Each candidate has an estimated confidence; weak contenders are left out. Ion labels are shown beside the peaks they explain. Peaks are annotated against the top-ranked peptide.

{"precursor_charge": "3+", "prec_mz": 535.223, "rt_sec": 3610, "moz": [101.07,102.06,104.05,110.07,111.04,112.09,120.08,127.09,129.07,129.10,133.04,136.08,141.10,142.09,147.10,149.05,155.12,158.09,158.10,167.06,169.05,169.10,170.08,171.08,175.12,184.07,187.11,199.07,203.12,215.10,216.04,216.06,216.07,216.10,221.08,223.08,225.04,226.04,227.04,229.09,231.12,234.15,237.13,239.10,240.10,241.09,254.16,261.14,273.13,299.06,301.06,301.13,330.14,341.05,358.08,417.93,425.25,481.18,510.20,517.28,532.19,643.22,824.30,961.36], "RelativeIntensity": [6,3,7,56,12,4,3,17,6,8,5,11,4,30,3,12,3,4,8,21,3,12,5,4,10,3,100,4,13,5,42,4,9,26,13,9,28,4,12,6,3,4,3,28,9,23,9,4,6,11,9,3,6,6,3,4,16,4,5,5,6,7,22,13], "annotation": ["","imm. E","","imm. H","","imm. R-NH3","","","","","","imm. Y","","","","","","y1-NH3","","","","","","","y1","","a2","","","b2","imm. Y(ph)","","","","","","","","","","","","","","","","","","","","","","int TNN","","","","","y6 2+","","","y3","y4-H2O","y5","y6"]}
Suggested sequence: DVTNNVHYENY[Phospho]R
Confidence: good, 90%
Modified residues: phosphorylation on Y11
Matched intensity: 39%
Bonds covered: 5 of 11
Protein: Septin-7 (Septin7, O55131)
Protein's organism: Mus musculus
Observed mass: 1602.647 Da
Order not shown by the fragments: D1-V2, T3-V6, Y8-E9, N10-Y11

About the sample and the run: Sampled organism(s): Mus musculus. Enzyme used for proteolysis: trypsin. Peptides were fragmented with HCD.